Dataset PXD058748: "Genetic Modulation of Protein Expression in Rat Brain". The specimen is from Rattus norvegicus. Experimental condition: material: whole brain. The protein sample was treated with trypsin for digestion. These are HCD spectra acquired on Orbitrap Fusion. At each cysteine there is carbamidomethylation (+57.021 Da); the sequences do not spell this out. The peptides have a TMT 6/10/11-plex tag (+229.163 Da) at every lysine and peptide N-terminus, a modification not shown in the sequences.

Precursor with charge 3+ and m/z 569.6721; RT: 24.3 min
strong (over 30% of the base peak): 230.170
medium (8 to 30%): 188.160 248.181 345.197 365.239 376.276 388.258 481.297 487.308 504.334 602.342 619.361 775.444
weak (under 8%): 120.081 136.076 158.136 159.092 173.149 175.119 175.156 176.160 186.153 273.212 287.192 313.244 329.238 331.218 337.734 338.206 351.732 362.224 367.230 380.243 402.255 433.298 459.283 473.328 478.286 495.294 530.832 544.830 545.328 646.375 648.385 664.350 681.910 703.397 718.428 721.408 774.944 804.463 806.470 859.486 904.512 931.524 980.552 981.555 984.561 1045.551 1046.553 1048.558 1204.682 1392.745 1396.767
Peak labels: 376.276 (y1), 504.334 (y2), 619.361 (y3), 718.428 (y4), 904.512 (y5), 681.910 (y7 2+), 345.197 (b1), 351.732 (b2 2+), 402.255 (b3 2+), 495.294 (b4 2+), 544.830 (b5 2+), 602.342 (b6 2+), 487.308 (y2-NH3), 159.092 (imm. W), 230.170 (intact tag)
Sequence: DKTWVDQK (0.99)
Elemental formula: C69[13C]12H130N15[15N]3O21; Calculated monoisotopic mass: 1705.9972 Da; Explained intensity: 49%; Cleavages seen: 7 of 7; Observed mass: 1705.994 Da